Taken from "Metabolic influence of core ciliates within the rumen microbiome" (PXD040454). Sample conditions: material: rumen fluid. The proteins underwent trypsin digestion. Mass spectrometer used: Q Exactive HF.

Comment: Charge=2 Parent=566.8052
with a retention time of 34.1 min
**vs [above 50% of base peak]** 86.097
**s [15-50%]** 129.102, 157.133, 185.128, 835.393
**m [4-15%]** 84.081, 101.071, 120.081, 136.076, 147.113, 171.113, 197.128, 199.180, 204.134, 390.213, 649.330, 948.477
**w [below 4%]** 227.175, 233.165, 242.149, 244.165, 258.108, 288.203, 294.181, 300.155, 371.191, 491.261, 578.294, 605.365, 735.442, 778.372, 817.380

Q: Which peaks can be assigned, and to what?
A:
immonium K-NH3	84.081
immonium L/I	86.097
y1-H2O	129.102
y1	147.113
a2	157.133
internal IG	171.113
b2	185.128
internal II-CO	199.180
y2	204.134
internal II	227.175
internal GEA	258.108
internal IGE	300.155
internal IGEA	371.191
y3	390.213
y4	491.261
y5	578.294
y6	649.330
y7	778.372
y8-H2O	817.380
y8	835.393
y9	948.477

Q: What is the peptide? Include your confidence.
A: AIIGEASTWGK
Confidence in the match: confident

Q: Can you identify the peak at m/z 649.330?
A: The ion observed at m/z 649.330 is y6. It represents the last 6 residues (ASTWGK), charge 1+.

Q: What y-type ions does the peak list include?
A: y1, y2, y3, y4, y5, y6, y7, y8 and y9.

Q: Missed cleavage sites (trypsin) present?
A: No missed cleavages.

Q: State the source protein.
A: VWFD domain-containing protein (A0A8C2NQE2), residues 25 to 35.